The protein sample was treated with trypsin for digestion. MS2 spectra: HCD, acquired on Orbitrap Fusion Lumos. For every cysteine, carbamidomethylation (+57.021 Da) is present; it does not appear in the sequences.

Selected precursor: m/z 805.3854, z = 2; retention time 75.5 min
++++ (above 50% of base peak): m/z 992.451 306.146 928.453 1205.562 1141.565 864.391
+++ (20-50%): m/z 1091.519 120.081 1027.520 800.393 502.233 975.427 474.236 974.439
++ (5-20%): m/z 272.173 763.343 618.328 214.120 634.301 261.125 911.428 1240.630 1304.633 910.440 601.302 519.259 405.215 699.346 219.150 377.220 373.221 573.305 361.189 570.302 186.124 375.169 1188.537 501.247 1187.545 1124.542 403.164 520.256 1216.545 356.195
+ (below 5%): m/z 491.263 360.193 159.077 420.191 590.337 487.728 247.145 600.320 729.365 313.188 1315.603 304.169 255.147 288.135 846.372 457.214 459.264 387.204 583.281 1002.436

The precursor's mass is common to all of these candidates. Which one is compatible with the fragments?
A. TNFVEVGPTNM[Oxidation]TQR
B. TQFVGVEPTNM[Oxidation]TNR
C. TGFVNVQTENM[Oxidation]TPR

(C)
Match counts for b and y ions: 0 for A, 0 for B and 15 for C.

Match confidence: very strong, 99%
Fragment assignments:
- immonium F, 120.08
- b2, 159.08
- internal VN-CO, 186.12
- internal VN, 214.12
- internal FV-CO, 219.15
- internal FV, 247.15
- y2-NH3, 255.15
- y2, 272.17
- b3-H2O, 288.14
- internal GFV, 304.17
- b3, 306.15
- internal VNV, 313.19
- y3-NH3, 356.20
- internal FVN, 361.19
- y3, 373.22
- a4, 377.22
- b4-H2O, 387.20
- b4, 405.22
- y8-H2O^2, 487.73
- a5, 491.26
- b5-H2O, 501.25
- b5-NH3, 502.23
- b5, 519.26
- y4, 520.26
- y5-CH4SO, 570.30
- b6-H2O, 600.32
- b6-NH3, 601.30
- b6, 618.33
- y5, 634.30
- y6-CH4SO, 699.35
- b7-NH3, 729.37
- y6, 763.34
- y7-CH4SO, 800.39
- y7, 864.39
- y8-CH4SO, 928.45
- y8-H2O, 974.44
- y8-NH3, 975.43
- y8, 992.45
- y9-CH4SO, 1027.52
- y9, 1091.52
- y10-CH4SO, 1141.57
- y10-H2O, 1187.55
- y10-NH3, 1188.54
- y10, 1205.56
- y11-CH4SO, 1240.63
- y11, 1304.63